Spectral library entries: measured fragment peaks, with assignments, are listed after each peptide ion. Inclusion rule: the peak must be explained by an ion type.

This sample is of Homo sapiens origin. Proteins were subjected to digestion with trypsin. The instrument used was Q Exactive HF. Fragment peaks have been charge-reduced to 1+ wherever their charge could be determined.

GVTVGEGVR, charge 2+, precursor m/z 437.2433
102.0556 = 2 <immonium E>
129.1024 = 53 <a2>
157.0972 = 21 <b2>
158.0927 = 3 <y1-NH3>
173.1285 = 34 <int VT-CO>
175.1189 = 21 <y1>
183.1131 = 2 <int VT-H2O>
201.1232 = 10 <int VT>
240.1341 = 19 <b3-H2O>
257.1606 = 1 <y2-NH3>
258.1447 = 14 <b3>
274.1871 = 4 <y2>
308.6744 = 1 <y6++>
314.1823 = 2 <y3-NH3>
331.2086 = 13 <y3>
339.2027 = 4 <b4-H2O>
350.1931 = 1 <y7-H2O++>
428.2379 = 4 <precursor-H2O++>
460.2507 = 5 <y4>
500.2461 = 2 <y5-NH3>
517.2728 = 100 <y5>
616.3412 = 31 <y6>
717.3889 = 53 <y7>
Posterior probability: 99%